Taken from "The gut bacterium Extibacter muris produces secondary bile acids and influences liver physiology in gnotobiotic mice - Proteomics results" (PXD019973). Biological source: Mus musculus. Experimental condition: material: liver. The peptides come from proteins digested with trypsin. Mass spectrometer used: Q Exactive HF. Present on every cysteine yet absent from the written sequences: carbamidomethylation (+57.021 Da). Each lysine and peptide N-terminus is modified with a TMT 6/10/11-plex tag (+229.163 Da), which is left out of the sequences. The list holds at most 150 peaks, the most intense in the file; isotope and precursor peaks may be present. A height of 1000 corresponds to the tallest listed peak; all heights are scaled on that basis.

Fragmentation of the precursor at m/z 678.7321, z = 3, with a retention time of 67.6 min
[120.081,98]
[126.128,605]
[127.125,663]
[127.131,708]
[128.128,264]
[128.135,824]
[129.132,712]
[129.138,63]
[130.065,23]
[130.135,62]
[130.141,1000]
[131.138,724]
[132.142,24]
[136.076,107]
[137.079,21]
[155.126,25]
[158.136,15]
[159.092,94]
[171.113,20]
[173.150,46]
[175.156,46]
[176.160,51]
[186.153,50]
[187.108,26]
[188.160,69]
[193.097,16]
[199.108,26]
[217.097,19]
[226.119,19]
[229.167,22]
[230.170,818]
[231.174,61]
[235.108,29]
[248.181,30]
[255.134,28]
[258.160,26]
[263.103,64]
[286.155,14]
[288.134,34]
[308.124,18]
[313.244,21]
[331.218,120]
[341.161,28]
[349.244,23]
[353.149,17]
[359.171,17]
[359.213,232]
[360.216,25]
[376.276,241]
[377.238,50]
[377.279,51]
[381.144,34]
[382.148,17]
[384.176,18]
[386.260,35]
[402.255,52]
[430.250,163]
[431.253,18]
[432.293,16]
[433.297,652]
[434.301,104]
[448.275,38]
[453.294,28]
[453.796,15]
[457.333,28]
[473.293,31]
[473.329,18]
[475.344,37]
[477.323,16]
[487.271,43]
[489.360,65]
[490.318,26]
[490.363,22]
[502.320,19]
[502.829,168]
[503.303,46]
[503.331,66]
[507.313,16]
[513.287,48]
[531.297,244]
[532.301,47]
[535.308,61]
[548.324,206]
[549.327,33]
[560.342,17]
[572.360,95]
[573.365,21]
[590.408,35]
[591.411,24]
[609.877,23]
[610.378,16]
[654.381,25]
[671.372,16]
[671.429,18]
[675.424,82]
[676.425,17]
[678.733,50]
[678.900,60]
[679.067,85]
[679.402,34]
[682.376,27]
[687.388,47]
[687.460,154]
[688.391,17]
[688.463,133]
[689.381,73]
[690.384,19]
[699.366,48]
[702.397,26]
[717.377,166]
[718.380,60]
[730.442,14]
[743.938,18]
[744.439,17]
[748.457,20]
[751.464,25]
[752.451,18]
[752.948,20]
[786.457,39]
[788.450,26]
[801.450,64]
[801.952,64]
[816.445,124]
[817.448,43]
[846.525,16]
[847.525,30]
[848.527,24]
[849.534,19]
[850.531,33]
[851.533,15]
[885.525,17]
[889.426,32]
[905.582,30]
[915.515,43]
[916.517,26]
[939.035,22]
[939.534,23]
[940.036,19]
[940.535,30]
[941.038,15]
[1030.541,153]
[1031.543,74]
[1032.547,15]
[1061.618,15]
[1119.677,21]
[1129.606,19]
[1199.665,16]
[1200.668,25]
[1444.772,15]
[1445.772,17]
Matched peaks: 130.141 = reporter | 128.135 = reporter | 230.170 = whole tag | 131.138 = reporter | 129.132 = reporter | 127.131 = reporter | 127.125 = reporter | 433.297 = y2 | 126.128 = reporter | 128.128 = reporter | 531.297 = b3 | 376.276 = y1 | 359.213 = b1 | 548.324 = y3 | 502.829 = y5^2 | 717.377 = b4 | 430.250 = b2 | 1030.541 = b7 | 816.445 = b5 | 331.218 = a1 | 434.301 = y2+i | 572.360 = DVK internal | 159.092 = imm(W) | 679.067 = precursor^3+i | 1031.543 = b7+i | 689.381 = a4 | 503.331 = y5^2+i | 801.450 = b10^2 | 801.952 = b10^2+i | 129.138 = reporter | 130.135 = reporter | 231.174 = whole tag+i | 718.380 = b4+i | 402.255 = a2 | 377.279 = y1+i | 678.733 = precursor^3 | 513.287 = b3-18 | 699.366 = b4-18 | 687.388 = DVKN[Deamidated] internal | 532.301 = b3+i | 503.303 = a3 | 915.515 = b6 | 817.448 = b5+i | 288.134 = TW internal | 679.402 = precursor^3+2i | 549.327 = y3+i | 473.293 = KN[Deamidated] internal | 905.582 = y4 | 457.333 = VK internal | 453.294 = y4^2 | 341.161 = ATW-18 internal | 258.160 = WV-28 internal | 788.450 = a5 | 916.517 = b6+i | 360.216 = b1+i | 132.142 = reporter+i | 609.877 = y7^2 | 573.365 = DVK internal+i | 1119.677 = y6 | 752.948 = y9^2+i | 1129.606 = b8 | 690.384 = a4+i | 431.253 = b2+i | 752.451 = y9^2 | 743.938 = b9^2 | 671.429 = VDVK internal | 744.439 = b9^2+i | 359.171 = ATW internal | 560.342 = y6^2 | 688.391 = DVKN[Deamidated] internal+i | 610.378 = y7^2+i | 453.796 = y4^2+i | 1032.547 = b7+2i | 286.155 = WV internal
Rank 1: EATWVVDVKN[Deamidated]GK [confident]
PTMs: deamidation on N10 | Molecular formula: C84[13C]12H155N18[15N]3O26 | Monoisotopic mass: 2033.1766 Da | Precursor error: -1.0 ppm | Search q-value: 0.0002 | Protein match: Sterol carrier protein 2 (Scp2, P32020) | Organism: Mus musculus | Order not fixed by the main ion series: none